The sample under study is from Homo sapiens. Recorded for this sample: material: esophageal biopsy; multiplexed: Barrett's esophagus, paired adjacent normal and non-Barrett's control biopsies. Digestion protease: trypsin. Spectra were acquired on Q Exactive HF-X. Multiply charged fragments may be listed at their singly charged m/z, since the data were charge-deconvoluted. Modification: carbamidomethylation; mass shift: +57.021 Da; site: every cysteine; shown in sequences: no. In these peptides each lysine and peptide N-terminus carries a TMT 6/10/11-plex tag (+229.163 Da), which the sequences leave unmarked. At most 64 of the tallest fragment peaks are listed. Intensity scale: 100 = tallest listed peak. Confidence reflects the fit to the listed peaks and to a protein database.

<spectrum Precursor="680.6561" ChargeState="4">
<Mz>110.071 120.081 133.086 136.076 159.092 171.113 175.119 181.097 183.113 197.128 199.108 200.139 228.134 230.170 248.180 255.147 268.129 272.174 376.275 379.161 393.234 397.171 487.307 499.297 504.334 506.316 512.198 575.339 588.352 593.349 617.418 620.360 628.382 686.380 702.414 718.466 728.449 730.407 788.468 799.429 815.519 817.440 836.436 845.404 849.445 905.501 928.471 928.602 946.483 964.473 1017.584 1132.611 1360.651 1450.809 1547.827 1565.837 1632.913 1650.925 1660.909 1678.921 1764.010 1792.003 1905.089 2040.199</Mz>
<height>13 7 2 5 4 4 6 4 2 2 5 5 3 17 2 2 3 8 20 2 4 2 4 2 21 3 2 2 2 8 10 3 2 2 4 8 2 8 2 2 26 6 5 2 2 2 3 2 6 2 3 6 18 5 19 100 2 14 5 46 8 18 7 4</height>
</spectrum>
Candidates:
1) YLSHSEFKDLILPTIQK 0.99
Modifications: only the fixed ones
Cleavages seen: 15 of 16
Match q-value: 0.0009
From protein: Stalled ribosome sensor GCN1 (GCN1, Q92616)
Organism: Homo sapiens
Measured neutral mass: 2718.595 Da
Identified fragments:
110.071  imm H
120.081  imm F
136.076  imm Y
171.113  internal-PT-CO
181.097  internal-PT-H2O
199.108  internal-PT
230.170  cleaved tag
376.275  y1
393.234  b1
487.307  y2-NH3
504.334  y2
506.316  b2
575.339  b3-H2O
593.349  b3
617.418  y3
620.360  internal-FKD
702.414  a4
718.466  y4
730.407  b4
799.429  b5-H2O
815.519  y5
817.440  b5
928.471  b6-H2O
928.602  y6
946.483  b6
1450.809  b8
1547.827  b9-H2O
1565.837  b9
1650.925  a10
1660.909  b10-H2O
1678.921  b10
1764.010  a11
1792.003  b11
1905.089  b12